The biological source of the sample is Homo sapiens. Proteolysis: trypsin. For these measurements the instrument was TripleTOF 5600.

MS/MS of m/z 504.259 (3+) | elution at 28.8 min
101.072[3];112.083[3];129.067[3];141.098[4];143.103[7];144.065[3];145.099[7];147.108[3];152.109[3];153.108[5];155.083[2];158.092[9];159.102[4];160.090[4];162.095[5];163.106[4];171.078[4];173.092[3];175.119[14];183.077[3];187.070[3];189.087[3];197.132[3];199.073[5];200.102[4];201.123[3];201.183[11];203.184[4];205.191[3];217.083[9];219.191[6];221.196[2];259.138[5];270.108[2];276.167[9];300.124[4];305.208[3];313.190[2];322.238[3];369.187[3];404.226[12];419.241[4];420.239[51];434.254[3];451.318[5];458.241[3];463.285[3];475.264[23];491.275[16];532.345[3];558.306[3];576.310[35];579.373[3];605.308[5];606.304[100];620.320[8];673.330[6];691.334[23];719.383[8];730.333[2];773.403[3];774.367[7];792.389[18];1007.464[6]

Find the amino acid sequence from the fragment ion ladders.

Precursor m/z 504.259, charge 3+, neutral mass 1509.755 Da.

y ions: C-terminus first, starting mass water plus a proton (19.018):
y1 175.119: +156.101 = R
y2 276.167: +101.048 = T
y3 404.226: +128.059 = Q
y4 475.264: +71.038 = A
y5 576.310: +101.046 = T
y6 691.334: +115.024 = D
y7 792.389: +101.055 = T
Going from the last y ion to the whole peptide (MH+): 718.37 = a gap, not read here

Beginning at a proton (1.007), read the b ions from the N-terminus:
b1 420.239: +419.232 = D with the terminal +304.21
b2 491.275: +71.036 = A
b3 606.304: +115.029 = D
b4 719.383: +113.079 = L/I

The peptide in the match is [iTRAQ8plex]-DADLTDTAQTR, at 1509.758 Da by calculation. Telling L from I takes more than these masses.

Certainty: almost certain
Labelled peaks:
ion	m/z
y1	175.119
y2	276.167
y3	404.226
y4	475.264
y5	576.310
y6	691.334
y7	792.389
b1	420.239
b2	491.275
b3	606.304
b4	719.383
y1-17	158.092
y2-17	259.138
y4-17	458.241
y5-18	558.306
y6-18	673.330
y7-18	774.367
a2	463.285
internal TA-28	145.099
internal TA-18	155.083
internal TA	173.092
internal AD	187.070
internal TD-28	189.087
internal TD-18	199.073
internal AQ	200.102
internal TD	217.083
imm Q	101.072